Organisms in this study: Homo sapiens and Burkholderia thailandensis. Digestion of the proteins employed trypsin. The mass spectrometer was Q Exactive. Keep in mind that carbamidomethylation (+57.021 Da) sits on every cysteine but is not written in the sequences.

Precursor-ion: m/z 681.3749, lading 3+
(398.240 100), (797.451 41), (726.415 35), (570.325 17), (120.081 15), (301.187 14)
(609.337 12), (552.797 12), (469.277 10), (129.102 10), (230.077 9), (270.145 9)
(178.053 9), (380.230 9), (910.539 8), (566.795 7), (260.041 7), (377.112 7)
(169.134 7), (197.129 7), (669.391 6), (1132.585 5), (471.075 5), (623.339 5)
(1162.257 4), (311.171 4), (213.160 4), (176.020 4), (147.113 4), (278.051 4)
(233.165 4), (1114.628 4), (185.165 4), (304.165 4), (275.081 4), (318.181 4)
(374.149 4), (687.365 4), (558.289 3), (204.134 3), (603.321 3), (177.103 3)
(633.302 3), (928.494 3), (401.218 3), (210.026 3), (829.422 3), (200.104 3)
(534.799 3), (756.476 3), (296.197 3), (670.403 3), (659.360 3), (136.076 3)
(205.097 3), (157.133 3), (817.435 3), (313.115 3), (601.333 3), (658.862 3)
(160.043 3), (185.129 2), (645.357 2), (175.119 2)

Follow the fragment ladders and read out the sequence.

The 3+ precursor ion, m/z 681.3749, has neutral mass 2041.103 Da.

Reading the y ions from the C-terminus, with water plus a proton (19.018) as the start:
y1 147.113: +128.095 = K
y2 204.134: +57.021 = G
y3 301.187: +97.053 = P
y4 398.240: +97.053 = P
y5 469.277: +71.037 = A
y6 570.325: +101.048 = T
y7 669.391: +99.066 = V
y8 726.415: +57.024 = G
y9 797.451: +71.036 = A
y10 910.539: +113.088 = L/I
y12 1114.628: +204.089 = a gap that fits F + G (order open)
From the last y ion to the intact peptide (MH+): 927.48 = a gap, left open

b ions: N-terminus first, starting mass one proton (1.007):
b2 230.077: +229.070 = a gap that fits D + N (order open)
b3 377.112: +147.035 = M(+15.99)
b5 633.302: +256.190 = possibly K + K
b7 829.422: +196.120 = a gap that fits P + V (order open)
b8 928.494: +99.072 = V
b10 1132.585: +204.091 = a gap that fits F + G (order open)

Combined: [229.070]M[+15.9949][256.190][196.120]V[204.091]LAGVTAPPGK. These steps give only the mass of each gap. L is written for L/I.

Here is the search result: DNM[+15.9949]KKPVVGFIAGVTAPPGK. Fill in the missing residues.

Gap 229.070 -> DN (229.070)
Gap 256.190 -> KK (256.190)
Gap 196.120 -> PV (196.121)
Gap 204.091 -> GF (204.090)
Whole peptide: calculated 2041.103 Da, measured 2041.103.

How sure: 0.99
Interpreted peaks: 120.081: imm F | 129.102: y1-H2O | 147.113: y1 | 157.133: int(IA-CO) | 169.134: int(PV-CO) | 177.103: int(GF-CO) | 185.129: int(IA) | 197.129: int(PV) | 204.134: y2 | 205.097: int(GF) | 230.077: b2 | 270.145: int(TAP) | 296.197: int(PVV) | 301.187: y3 | 304.165: int(VGF) | 313.115: b3-CH4SO | 318.181: int(GFI) | 377.112: b3 | 380.230: y4-H2O | 398.240: y4 | 469.277: y5 | 566.795: b10 2+ | 570.325: y6 | 623.339: b11 2+ | 633.302: b5 | 658.862: b12 2+ | 659.360: b12 2+ M+1 | 669.391: y7 | 687.365: b13 2+ | 726.415: y8 | 797.451: y9 | 829.422: b7 | 910.539: y10 | 928.494: b8 | 1114.628: y12 | 1132.585: b10